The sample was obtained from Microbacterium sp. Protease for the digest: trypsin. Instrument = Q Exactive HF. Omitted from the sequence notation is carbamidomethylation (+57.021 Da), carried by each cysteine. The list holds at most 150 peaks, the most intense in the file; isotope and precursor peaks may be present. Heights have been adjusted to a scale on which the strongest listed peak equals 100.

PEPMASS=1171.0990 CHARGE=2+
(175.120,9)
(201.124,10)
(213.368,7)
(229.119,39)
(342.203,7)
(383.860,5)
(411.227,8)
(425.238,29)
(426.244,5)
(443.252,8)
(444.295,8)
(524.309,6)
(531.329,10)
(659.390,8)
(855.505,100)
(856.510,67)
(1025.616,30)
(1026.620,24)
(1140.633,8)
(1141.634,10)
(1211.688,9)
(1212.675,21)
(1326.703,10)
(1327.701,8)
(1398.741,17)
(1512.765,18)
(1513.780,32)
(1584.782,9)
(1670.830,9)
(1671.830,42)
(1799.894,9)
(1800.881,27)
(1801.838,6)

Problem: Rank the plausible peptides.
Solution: VEITVESADADADGLPVQSGIVR
Conf.: 0.99

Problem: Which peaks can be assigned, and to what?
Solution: y1 175.120 | a2 201.124 | b2 229.119 | b3 342.203 | b4-H2O 425.238 | b4-H2O isotope 426.244 | b4 443.252 | y4 444.295 | b5-H2O 524.309 | y5 531.329 | y6 659.390 | y8 855.505 | y8 isotope 856.510 | y10 1025.616 | y10 isotope 1026.620 | y11 1140.633 | y11 isotope 1141.634 | y12 1211.688 | y13 1326.703 | y13 isotope 1327.701 | y15 1512.765 | y15 isotope 1513.780 | y17 1670.830 | y18 1799.894